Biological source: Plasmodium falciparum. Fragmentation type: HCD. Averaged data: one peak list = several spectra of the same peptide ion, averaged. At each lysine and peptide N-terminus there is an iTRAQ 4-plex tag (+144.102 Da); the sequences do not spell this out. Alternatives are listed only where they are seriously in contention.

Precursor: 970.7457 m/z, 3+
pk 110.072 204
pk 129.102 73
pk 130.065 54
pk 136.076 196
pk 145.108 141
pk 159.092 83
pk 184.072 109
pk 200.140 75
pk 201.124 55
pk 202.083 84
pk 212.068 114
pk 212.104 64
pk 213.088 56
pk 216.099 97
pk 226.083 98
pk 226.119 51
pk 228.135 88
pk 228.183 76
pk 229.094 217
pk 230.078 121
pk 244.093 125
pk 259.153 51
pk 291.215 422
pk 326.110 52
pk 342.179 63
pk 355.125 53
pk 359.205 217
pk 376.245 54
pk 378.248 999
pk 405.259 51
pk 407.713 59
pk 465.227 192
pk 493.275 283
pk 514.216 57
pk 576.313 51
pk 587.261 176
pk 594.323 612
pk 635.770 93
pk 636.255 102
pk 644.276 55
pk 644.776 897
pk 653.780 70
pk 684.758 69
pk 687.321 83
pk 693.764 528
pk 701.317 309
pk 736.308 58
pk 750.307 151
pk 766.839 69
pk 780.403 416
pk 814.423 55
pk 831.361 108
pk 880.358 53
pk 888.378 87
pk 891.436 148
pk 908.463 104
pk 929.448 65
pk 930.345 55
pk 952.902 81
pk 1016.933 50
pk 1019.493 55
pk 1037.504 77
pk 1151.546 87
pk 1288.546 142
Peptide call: VDTRES[Phospho]DEDDLMENEQWTDSK
Estimated confidence: likely, 75%
Alternatives: VDT[Phospho]RESDEDDLMENEQWTDSK (long shot, 20%)
What each peak is for the first candidate: tag ion 145.108, W immonium 159.092, int EN-CO 216.099, int EN-H2O 226.083, int EN 244.093, y_1 291.215, b_2 359.205, y_2 378.248, b_6-H3PO4++ 407.713, b_7-H3PO4++ 465.227, y_3 493.275, b_7++ 514.216, y_4-H2O 576.313, b_9-H3PO4++ 587.261, y_4 594.323, b_9++ 636.255, b_10-H3PO4++ 644.776, b_10-H2O++ 684.758, b_10++ 693.764, b_11-H3PO4++ 701.317, b_11++ 750.307, b_12-H3PO4++ 766.839, y_5 780.403, b_6-H3PO4 814.423, b_13-H3PO4++ 831.361, b_14-H3PO4++ 888.378, y_6-NH3 891.436, y_6 908.463, b_7-H3PO4 929.448, b_15-H3PO4++ 952.902, b_16-H3PO4++ 1016.933, y_7-H2O 1019.493, y_7 1037.504, y_8 1151.546, b_10-H3PO4 1288.546